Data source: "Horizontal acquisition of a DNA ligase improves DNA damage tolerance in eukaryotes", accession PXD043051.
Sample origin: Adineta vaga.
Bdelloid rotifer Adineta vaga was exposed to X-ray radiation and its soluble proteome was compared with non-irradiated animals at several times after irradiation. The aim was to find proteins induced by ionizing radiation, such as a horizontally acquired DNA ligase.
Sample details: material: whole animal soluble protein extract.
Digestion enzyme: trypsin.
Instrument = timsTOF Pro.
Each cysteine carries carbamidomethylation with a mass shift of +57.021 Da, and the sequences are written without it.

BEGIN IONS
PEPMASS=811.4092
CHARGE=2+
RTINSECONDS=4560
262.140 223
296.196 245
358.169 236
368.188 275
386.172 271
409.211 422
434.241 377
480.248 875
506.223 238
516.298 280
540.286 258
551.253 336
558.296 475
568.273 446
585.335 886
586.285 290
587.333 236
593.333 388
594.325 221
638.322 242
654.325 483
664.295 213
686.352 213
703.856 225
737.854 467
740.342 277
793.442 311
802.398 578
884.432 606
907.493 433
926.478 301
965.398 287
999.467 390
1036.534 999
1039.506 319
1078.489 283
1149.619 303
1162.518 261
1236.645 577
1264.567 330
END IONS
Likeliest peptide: GGAAESIENSLLAFDK - very high, 99%
Mods: none; Share of listed intensity explained: 41%; Cleavages seen: 9 of 15; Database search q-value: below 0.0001
Fragment annotation:
m/z 262.140: y2
m/z 386.172: b5
m/z 409.211: y3
m/z 480.248: y4
m/z 568.273: b7-H2O
m/z 586.285: b7
m/z 593.333: y5
m/z 793.442: y7
m/z 802.398: precursor-H2O²⁺
m/z 907.493: y8
m/z 1036.534: y9
m/z 1149.619: y10
m/z 1236.645: y11